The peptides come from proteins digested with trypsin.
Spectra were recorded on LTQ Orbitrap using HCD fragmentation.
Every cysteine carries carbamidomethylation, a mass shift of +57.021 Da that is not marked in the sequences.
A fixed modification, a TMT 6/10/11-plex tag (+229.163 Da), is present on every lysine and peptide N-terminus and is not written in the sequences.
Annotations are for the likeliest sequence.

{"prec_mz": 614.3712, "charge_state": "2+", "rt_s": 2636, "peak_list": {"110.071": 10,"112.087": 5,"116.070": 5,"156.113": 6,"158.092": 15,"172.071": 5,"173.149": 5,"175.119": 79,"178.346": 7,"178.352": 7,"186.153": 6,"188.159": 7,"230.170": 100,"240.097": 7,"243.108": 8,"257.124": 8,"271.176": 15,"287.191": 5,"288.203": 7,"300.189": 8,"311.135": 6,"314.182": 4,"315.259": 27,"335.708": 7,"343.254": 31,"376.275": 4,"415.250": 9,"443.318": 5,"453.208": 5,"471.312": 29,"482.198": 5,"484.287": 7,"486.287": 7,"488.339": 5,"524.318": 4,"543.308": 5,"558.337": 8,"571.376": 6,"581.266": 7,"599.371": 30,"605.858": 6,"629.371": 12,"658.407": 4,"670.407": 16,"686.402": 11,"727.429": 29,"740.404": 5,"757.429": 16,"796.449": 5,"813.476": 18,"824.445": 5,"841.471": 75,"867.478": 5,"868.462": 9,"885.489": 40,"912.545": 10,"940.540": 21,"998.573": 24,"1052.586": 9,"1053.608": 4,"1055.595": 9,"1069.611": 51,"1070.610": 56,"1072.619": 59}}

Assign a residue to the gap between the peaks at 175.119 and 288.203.
A difference of 113.084 is observed; it matches leucine or isoleucine (L/I), residue mass 113.084.

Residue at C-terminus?
R, that is, arginine.

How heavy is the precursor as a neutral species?
Using (m/z − 1.00728) × 2, the mass is 1226.728 Da.

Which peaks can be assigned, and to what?
* 175.12 = y1 +R
* 288.20 = y2 +L
* 558.34 = y5 +GNV
* 629.37 = y6 +A
* 757.43 = y7 +Q
* 885.49 = y8 +Q
* 343.25 = b1 +L
* 471.31 = b2 +Q
* 599.37 = b3 +Q
* 670.41 = b4 +A
* 727.43 = b5 +G
* 841.47 = b6 +N
* 940.54 = b7 +V
* 158.09 = y1-NH3
* 271.18 = y2-NH3
* 484.29 = y4-NH3
* 740.40 = y7-NH3
* 868.46 = y8-NH3
* 824.45 = b6-NH3
* 315.26 = a1
* 443.32 = a2
* 571.38 = a3
* 813.48 = a6
* 912.55 = a7
* 605.86 = precursor-NH3^2+
* 172.07 = GN internal
* 243.11 = AGN internal
* 257.12 = QQ internal
* 112.09 = immonium R-NH3
* 230.17 = whole tag

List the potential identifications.
LQQAGNVLR
Confidence in the match: 0.99
Also possible: -

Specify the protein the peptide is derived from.
UPF0449 protein C19orf25 (C19orf25, Q9UFG5, Homo sapiens), residues 76 to 84.

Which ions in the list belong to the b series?
b1, b2, b3, b4, b5, b6 and b7.

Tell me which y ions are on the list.
y1, y2, y5, y6, y7 and y8.